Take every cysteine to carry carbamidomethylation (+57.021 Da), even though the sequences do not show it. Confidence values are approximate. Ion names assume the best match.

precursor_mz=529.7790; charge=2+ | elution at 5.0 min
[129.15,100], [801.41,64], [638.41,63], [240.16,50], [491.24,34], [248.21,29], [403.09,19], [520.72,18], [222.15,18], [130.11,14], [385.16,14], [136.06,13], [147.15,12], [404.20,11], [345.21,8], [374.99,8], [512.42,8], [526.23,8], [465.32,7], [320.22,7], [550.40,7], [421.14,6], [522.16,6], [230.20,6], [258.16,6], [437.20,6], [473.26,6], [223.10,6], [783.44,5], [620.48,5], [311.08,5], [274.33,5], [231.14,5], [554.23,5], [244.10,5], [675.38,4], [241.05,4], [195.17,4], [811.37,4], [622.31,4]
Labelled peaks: y1 +K = 147.15; y2 +T = 248.21; y5 +SGV = 491.24; y6 +F = 638.41; y7 +Y = 801.41; y8²⁺ +K = 465.32; b2 +EK = 258.16; b3 +Y = 421.14; b7 = 811.37; y1-H2O = 129.15; y5-H2O = 473.26; b2-H2O = 240.16; b3-H2O = 403.09; b4-H2O = 550.40; parent-H2O²⁺ = 520.72; imm(Y) = 136.06
Candidates, best first:
#1 EKYFSGVTK 99%
PTMs: none; Molecular formula: C49H75N11O15; Calculated monoisotopic mass: 1057.5444 Da; Share of listed intensity explained: 72%; Residues the ladder does not order: S5-V7

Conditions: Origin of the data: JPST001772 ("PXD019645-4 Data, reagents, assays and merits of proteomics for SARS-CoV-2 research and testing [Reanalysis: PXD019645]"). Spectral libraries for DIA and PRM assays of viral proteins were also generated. The sample was digested using trypsin. Recorded on Orbitrap Fusion Lumos. Fragment tolerance: 0.5 m/z.